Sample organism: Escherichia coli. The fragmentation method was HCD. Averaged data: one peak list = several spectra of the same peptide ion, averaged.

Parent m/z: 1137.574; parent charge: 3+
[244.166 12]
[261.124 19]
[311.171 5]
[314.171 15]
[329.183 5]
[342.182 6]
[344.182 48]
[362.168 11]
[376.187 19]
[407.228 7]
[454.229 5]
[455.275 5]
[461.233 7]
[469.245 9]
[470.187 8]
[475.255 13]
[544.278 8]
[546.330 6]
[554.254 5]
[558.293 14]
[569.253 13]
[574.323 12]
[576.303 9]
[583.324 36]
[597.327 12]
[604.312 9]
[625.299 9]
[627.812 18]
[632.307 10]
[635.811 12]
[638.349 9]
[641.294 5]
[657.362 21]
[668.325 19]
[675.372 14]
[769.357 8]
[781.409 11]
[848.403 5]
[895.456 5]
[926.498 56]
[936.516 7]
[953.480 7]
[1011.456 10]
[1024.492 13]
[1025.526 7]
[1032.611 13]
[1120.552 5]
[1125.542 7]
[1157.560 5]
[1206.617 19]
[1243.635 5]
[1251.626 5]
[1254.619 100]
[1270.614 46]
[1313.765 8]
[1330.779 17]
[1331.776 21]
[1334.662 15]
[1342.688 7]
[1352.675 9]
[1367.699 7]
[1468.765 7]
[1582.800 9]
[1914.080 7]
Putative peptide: VDVFLTPENEVVINEIN[+0.9840]TLPGFTNISM[+15.9949]YPK, 0.45; alternatively VDVFLTPENEVVIN[+0.9840]EINTLPGFTNISM[+15.9949]YPK, 0.40
From protein: D-alanine--D-alanine ligase A (ddlA, P0A6J8)
Species: Escherichia coli
Assigned peaks (best match):
[244.166 12] = y2+
[261.124 19] = unassigned
[311.171 5] = internal-TNI-H2O
[314.171 15] = b3+
[329.183 5] = internal-TNI
[342.182 6] = unassigned
[344.182 48] = unassigned
[362.168 11] = internal-DVF
[376.187 19] = unassigned
[407.228 7] = y3+
[454.229 5] = unassigned
[455.275 5] = unassigned
[461.233 7] = unassigned
[469.245 9] = unassigned
[470.187 8] = internal-PENE
[475.255 13] = internal-DVFL
[544.278 8] = unassigned
[546.330 6] = a5+
[554.254 5] = unassigned
[558.293 14] = unassigned
[569.253 13] = internal-PENEV
[574.323 12] = b5+
[576.303 9] = unassigned
[583.324 36] = unassigned
[597.327 12] = unassigned
[604.312 9] = unassigned
[625.299 9] = unassigned
[627.812 18] = unassigned
[632.307 10] = unassigned
[635.811 12] = y11++
[638.349 9] = unassigned
[641.294 5] = y5+
[657.362 21] = b6-H2O+
[668.325 19] = internal-PENEVV
[675.372 14] = b6+
[769.357 8] = unassigned
[781.409 11] = unassigned
[848.403 5] = unassigned
[895.456 5] = unassigned
[926.498 56] = unassigned
[936.516 7] = unassigned
[953.480 7] = unassigned
[1011.456 10] = unassigned
[1024.492 13] = unassigned
[1025.526 7] = unassigned
[1032.611 13] = unassigned
[1120.552 5] = unassigned
[1125.542 7] = unassigned
[1157.560 5] = unassigned
[1206.617 19] = y11-CH4SO+
[1243.635 5] = unassigned
[1251.626 5] = unassigned
[1254.619 100] = unassigned
[1270.614 46] = y11+
[1313.765 8] = unassigned
[1330.779 17] = unassigned
[1331.776 21] = unassigned
[1334.662 15] = unassigned
[1342.688 7] = b12+
[1352.675 9] = unassigned
[1367.699 7] = unassigned
[1468.765 7] = unassigned
[1582.800 9] = unassigned
[1914.080 7] = unassigned